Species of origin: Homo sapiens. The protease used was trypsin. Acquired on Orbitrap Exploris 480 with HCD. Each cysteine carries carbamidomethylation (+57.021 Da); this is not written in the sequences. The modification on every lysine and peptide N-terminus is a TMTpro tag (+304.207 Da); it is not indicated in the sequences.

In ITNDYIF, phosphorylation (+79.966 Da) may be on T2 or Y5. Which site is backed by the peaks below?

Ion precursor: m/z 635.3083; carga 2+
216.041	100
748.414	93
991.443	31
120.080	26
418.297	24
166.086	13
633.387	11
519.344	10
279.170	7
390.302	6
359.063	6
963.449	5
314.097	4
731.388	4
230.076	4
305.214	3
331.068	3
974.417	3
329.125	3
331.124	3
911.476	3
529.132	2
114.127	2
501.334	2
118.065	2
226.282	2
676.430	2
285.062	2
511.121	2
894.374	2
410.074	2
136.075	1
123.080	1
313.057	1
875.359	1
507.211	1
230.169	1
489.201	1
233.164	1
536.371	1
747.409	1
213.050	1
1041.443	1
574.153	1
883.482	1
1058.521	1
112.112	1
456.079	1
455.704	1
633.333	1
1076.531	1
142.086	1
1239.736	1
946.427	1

Y5 is the site: ITNDY[Phospho]IF. Localization to Y5 is in line with b2 at 519.344, b3 at 633.387 and b4 at 748.414; localization to T2 is not.

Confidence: 0.99
What each peak is: 216.041 imm(Y(ph)), 748.414 b4, 991.443 b5, 120.080 imm(F), 418.297 b1, 166.086 y1, 633.387 b3, 519.344 b2, 279.170 y2, 390.302 a1, 359.063 int(DY[Phospho]), 963.449 a5, 731.388 b4-NH3, 230.076 int(ND), 305.214 whole tag, 331.068 int(DY[Phospho]-CO), 974.417 b5-NH3, 331.124 int(TND), 501.334 b2-H2O, 136.075 imm(Y), 574.153 int(TNDY[Phospho])